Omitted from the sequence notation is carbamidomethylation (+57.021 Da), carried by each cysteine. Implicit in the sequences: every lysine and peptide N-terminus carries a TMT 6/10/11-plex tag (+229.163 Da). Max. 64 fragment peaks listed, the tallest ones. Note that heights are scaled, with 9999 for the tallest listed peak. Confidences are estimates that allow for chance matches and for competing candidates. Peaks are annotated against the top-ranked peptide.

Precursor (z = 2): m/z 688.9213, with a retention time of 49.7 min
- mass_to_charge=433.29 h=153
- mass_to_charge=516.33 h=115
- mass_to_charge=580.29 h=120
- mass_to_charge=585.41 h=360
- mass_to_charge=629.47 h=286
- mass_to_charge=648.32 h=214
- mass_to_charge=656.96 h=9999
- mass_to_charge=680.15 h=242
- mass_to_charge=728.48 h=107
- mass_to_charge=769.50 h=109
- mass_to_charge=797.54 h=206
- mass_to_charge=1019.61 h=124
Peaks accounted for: 433.29 -> y2 | 580.29 -> y3 | 585.41 -> b3 | 797.54 -> b5 | 680.15 -> precursor-H2O(2+)
First choice: QNLVIM(ox)GK
Confidence in the match: fairly high
Modifications: oxidation on M6
Mass error: +1.3 ppm
Share of listed intensity explained: 9%
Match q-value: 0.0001
Observed mass: 1375.828 Da
Stretches of unproven order: Q1-L3, V4-I5, G7-K8

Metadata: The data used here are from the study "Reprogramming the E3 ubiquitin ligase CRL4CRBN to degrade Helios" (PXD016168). Sample from Homo sapiens. The digesting enzyme was trypsin. MS instrument: Orbitrap Fusion Lumos | fragmentation: CID. The fragment scans are low resolution (about ±0.5 m/z).